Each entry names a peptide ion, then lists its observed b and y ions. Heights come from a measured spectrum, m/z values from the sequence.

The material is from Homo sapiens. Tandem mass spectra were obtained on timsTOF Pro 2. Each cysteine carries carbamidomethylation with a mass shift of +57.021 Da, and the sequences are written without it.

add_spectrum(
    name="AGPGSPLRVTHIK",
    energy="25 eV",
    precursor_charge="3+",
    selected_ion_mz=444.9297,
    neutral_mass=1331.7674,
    mz_array=[482.309, 525.825, 554.335, 580.309, 593.838, 597.372, 602.862, 631.372, 963.610, 1107.663],
    intensity_array=[162, 246, 999, 339, 292, 243, 959, 359, 127, 235],
    ann=["y8²⁺", "y9²⁺", "y10²⁺", "b7", "b12²⁺", "y5", "y11²⁺", "y12²⁺", "y8", "y10"]
)

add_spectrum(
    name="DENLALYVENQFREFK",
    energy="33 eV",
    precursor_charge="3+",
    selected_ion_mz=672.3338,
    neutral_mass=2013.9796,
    mz_array=[245.077, 294.181, 359.120, 423.224, 472.204, 484.751, 543.241, 549.272, 579.325, 598.807, 656.325, 680.338, 726.393, 736.880, 772.399, 819.388, 828.941, 854.452, 885.962, 950.484, 968.495, 1097.537, 1196.606, 1359.669, 1472.753],
    intensity_array=[162, 95, 317, 129, 308, 156, 124, 166, 111, 177, 121, 349, 75, 261, 999, 94, 42, 57, 484, 155, 121, 175, 98, 88, 53],
    ann=["b2", "y2", "b3", "y3", "b4", "y7²⁺", "b5", "y8²⁺", "y4", "y9²⁺", "b6", "y10²⁺", "y5", "y11²⁺", "y12²⁺", "b7", "y13²⁺", "y6", "y14²⁺", "y15²⁺", "y7", "y8", "y9", "y10", "y11"]
)

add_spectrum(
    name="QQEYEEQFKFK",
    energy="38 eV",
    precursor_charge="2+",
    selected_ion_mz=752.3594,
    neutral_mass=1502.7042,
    mz_array=[257.124, 294.181, 386.167, 422.276, 569.345, 697.403, 807.316, 826.446, 955.488, 1082.443, 1118.552, 1247.594, 1375.653],
    intensity_array=[579, 459, 494, 591, 474, 299, 338, 999, 206, 455, 280, 307, 237],
    ann=["b2", "y2", "b3", "y3", "y4", "y5", "b6", "y6", "y7", "b8", "y8", "y9", "y10"]
)

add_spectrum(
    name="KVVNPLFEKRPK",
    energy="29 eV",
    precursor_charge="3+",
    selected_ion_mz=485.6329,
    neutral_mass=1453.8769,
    mz_array=[228.171, 244.166, 269.671, 326.213, 400.267, 402.740, 441.282, 459.282, 507.808, 528.362, 538.335, 564.830, 614.364, 651.419, 657.404, 663.898, 798.487, 804.473, 917.557, 1014.609, 1055.625, 1128.652],
    intensity_array=[134, 170, 214, 223, 149, 163, 422, 216, 205, 212, 471, 296, 203, 96, 212, 388, 87, 999, 150, 267, 138, 209],
    ann=["b2", "y2", "b5²⁺", "b6²⁺", "y3", "y6²⁺", "b4", "y7²⁺", "y8²⁺", "y4", "b5", "y9²⁺", "y10²⁺", "b6", "y5", "y11²⁺", "b7", "y6", "y7", "y8", "b9", "y9"]
)

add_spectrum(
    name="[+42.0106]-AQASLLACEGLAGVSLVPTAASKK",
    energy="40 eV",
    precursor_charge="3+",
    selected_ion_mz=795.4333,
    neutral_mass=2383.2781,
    mz_array=[242.114, 313.151, 362.240, 400.183, 433.277, 513.267, 579.348, 605.362, 626.351, 697.388, 702.414, 764.441, 801.483, 844.456, 879.975, 914.567, 936.517, 993.059, 1001.599, 1036.575, 1043.483, 1072.093, 1100.667, 1157.689, 1228.726, 1398.832, 1527.874],
    intensity_array=[494, 310, 270, 105, 236, 520, 266, 355, 382, 142, 999, 138, 225, 505, 340, 277, 411, 453, 284, 464, 232, 303, 299, 288, 322, 370, 191],
    ann=["b2", "b3", "y3", "b4", "y4", "b5", "y12²⁺", "y6", "b6", "b7", "y7", "y16²⁺", "y8", "y17²⁺", "y18²⁺", "y9", "y19²⁺", "y20²⁺", "y10", "y21²⁺", "b10", "y22²⁺", "y11", "y12", "y13", "y15", "y16"]
)

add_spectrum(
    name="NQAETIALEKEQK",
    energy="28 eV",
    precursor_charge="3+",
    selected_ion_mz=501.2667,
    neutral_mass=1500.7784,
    mz_array=[479.782, 530.306, 532.309, 544.236, 594.827, 614.314, 630.346, 661.352, 678.344, 728.357, 774.436, 845.473, 958.557, 1059.604],
    intensity_array=[635, 820, 624, 352, 572, 629, 502, 468, 427, 375, 254, 999, 115, 283],
    ann=["y8²⁺", "y9²⁺", "y4", "b5", "y10²⁺", "b11²⁺", "y11²⁺", "y5", "b12²⁺", "b7", "y6", "y7", "y8", "y9"]
)

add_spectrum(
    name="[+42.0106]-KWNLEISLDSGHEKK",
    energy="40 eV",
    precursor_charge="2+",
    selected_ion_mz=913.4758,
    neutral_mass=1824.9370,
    mz_array=[584.319, 826.446, 913.474, 913.478, 1679.839],
    intensity_array=[210, 291, 627, 999, 172],
    ann=["b4", "b6", "y8", "b7", "b14"]
)

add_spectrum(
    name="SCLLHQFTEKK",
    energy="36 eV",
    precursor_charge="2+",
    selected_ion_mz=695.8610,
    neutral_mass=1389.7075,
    mz_array=[275.208, 361.154, 404.250, 474.238, 611.297, 652.366, 739.356, 780.425, 917.484, 987.472, 1030.568, 1116.514, 1143.652, 1244.609],
    intensity_array=[999, 999, 632, 843, 234, 718, 734, 640, 515, 710, 788, 570, 718, 570],
    ann=["y2", "b3", "y3", "b4", "b5", "y5", "b6", "y6", "y7", "b8", "y8", "b9", "y9", "b10"]
)

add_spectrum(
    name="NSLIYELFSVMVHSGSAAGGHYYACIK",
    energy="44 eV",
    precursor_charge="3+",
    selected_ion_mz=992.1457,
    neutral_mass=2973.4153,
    mz_array=[202.082, 315.166, 420.228, 428.250, 477.729, 591.314, 654.328, 720.356, 817.391, 833.440, 839.394, 904.914, 954.448, 954.450, 980.509, 982.483, 997.964, 1011.472, 1068.493, 1071.498, 1128.040, 1139.530, 1166.609, 1192.562, 1274.093, 1297.650, 1330.635, 1354.621, 1387.177, 1396.718, 1533.777, 1578.712],
    intensity_array=[700, 556, 417, 572, 685, 474, 381, 366, 345, 371, 489, 999, 108, 741, 458, 144, 201, 149, 402, 716, 711, 103, 340, 808, 582, 51, 155, 252, 314, 67, 175, 293],
    ann=["b2", "b3", "y3", "b4", "y7²⁺", "b5", "y5", "b6", "y6", "b7", "y16²⁺", "y17²⁺", "y18²⁺", "y7", "b8", "b19²⁺", "y19²⁺", "y8", "y9", "y20²⁺", "y21²⁺", "y10", "b10", "y22²⁺", "y23²⁺", "b11", "y24²⁺", "y13", "y25²⁺", "b12", "b13", "y15"]
)

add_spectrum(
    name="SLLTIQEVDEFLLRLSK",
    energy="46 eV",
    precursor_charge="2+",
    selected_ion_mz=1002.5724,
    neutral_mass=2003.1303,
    mz_array=[234.145, 415.255, 503.330, 528.339, 616.414, 729.498, 785.440, 876.567, 884.509, 1005.609, 1120.636, 1219.704, 1476.806, 1589.890],
    intensity_array=[999, 933, 283, 811, 631, 386, 311, 773, 613, 452, 462, 801, 603, 613],
    ann=["y2", "b4", "y4", "b5", "y5", "y6", "b7", "y7", "b8", "y8", "y9", "y10", "y12", "y13"]
)

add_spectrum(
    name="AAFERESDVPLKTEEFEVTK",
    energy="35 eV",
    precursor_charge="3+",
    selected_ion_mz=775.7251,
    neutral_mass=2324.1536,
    mz_array=[248.160, 476.271, 503.235, 608.304, 623.340, 660.856, 672.351, 710.390, 752.383, 787.396, 811.420, 851.918, 881.425, 906.395, 925.452, 982.473, 989.973, 1005.464, 1039.507, 1110.568, 1215.600],
    intensity_array=[676, 314, 690, 685, 495, 871, 519, 999, 162, 538, 519, 485, 361, 476, 380, 476, 657, 371, 442, 471, 224],
    ann=["y2", "y4", "b9²⁺", "b11²⁺", "y5", "y11²⁺", "b12²⁺", "y12²⁺", "y6", "b14²⁺", "y14²⁺", "b15²⁺", "y7", "b8", "b16²⁺", "y8", "b17²⁺", "b9", "b18²⁺", "y9", "b11"]
)

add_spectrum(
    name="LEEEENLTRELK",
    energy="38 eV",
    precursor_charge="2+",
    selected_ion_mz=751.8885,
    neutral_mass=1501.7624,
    mz_array=[243.134, 260.197, 372.177, 501.219, 646.388, 744.305, 759.472, 873.515, 1002.558, 1114.537, 1131.600, 1243.580, 1260.643, 1356.664],
    intensity_array=[537, 537, 999, 848, 622, 726, 396, 905, 744, 594, 415, 726, 311, 415],
    ann=["b2", "y2", "b3", "b4", "y5", "b6", "y6", "y7", "y8", "b9", "y9", "b10", "y10", "b11"]
)

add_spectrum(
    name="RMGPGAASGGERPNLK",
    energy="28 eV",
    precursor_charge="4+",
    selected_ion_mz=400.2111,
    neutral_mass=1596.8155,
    mz_array=[288.149, 345.170, 435.743, 442.223, 471.293, 479.259, 499.245, 514.778, 550.296, 570.282, 578.807, 627.394, 641.319, 669.820, 728.351, 756.436, 813.458, 842.394, 870.479, 957.511, 1028.548],
    intensity_array=[916, 399, 207, 332, 361, 999, 514, 479, 514, 415, 351, 322, 278, 32, 322, 153, 96, 144, 274, 172, 182],
    ann=["b2", "b3", "y8²⁺", "b4", "y4", "y9²⁺", "b5", "y10²⁺", "y11²⁺", "b6", "y12²⁺", "y5", "b7", "b14²⁺", "b8", "y6", "y7", "b10", "y8", "y9", "y10"]
)

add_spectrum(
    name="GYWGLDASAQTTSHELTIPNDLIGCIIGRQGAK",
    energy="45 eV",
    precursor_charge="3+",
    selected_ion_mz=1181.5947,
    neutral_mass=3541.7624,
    mz_array=[464.193, 577.277, 616.353, 806.435, 909.918, 1464.216, 1483.754],
    intensity_array=[606, 303, 366, 999, 241, 794, 482],
    ann=["b4", "b5", "y6", "y15²⁺", "b17²⁺", "b27²⁺", "y28²⁺"]
)